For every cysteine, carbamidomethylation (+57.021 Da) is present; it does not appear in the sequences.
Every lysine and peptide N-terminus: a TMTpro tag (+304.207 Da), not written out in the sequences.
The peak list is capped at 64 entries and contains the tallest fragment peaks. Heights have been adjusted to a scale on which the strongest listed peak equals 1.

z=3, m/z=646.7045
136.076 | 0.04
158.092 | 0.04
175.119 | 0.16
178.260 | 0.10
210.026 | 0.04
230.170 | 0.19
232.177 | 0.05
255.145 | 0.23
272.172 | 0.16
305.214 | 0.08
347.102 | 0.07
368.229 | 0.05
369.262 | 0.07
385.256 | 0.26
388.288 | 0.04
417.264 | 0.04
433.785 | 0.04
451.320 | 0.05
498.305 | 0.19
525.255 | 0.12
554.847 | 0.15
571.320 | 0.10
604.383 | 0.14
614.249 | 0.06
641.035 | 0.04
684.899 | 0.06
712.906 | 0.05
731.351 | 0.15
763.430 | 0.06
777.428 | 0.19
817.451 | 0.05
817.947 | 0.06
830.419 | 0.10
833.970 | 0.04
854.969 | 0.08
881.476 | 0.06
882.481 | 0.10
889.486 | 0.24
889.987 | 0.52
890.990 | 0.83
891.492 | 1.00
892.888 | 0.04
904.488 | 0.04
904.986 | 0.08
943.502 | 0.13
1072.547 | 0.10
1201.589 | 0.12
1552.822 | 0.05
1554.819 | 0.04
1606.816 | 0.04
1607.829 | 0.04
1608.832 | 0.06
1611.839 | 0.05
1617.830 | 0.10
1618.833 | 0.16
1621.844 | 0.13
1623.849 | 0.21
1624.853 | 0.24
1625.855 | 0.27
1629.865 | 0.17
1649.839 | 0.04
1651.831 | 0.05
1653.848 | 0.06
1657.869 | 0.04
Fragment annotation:
175.119	y1 +R
272.172	y2 +P
385.256	y3 +L
571.320	y5 +GE
731.351	y6 +C
830.419	y7 +V
943.502	y8 +L
1072.547	y9 +E
1201.589	y10 +E
369.262	b1^2 +K
433.785	b2^2 +E
498.305	b3^2 +E
554.847	b4^2 +L
604.383	b5^2 +V
712.906	b7^2 +CG
777.428	b8^2 +E
833.970	b9^2 +L
158.092	y1-NH3
255.145	y2-NH3
368.229	y3-NH3
641.035	parent-NH3^3
347.102	internal-CGE
305.214	whole tag
Best candidate: KEELVCGELPR
Confidence: 99%
Not ruled out: none in contention
Mods: only the fixed ones; Calculated monoisotopic mass: 1937.0901 Da; Precursor error: +0.8 ppm; Species: Mus musculus; Observed mass: 1937.092 Da; Order taken from the database: none

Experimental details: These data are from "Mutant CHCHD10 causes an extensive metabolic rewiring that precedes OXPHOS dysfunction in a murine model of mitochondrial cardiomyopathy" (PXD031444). Sampled organism(s): Mus musculus. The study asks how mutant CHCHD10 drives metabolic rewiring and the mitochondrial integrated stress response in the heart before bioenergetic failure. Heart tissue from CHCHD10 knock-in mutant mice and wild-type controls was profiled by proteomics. Sample conditions: material: heart. enzyme=trypsin. Instrument and fragmentation method: Orbitrap Fusion Lumos, HCD.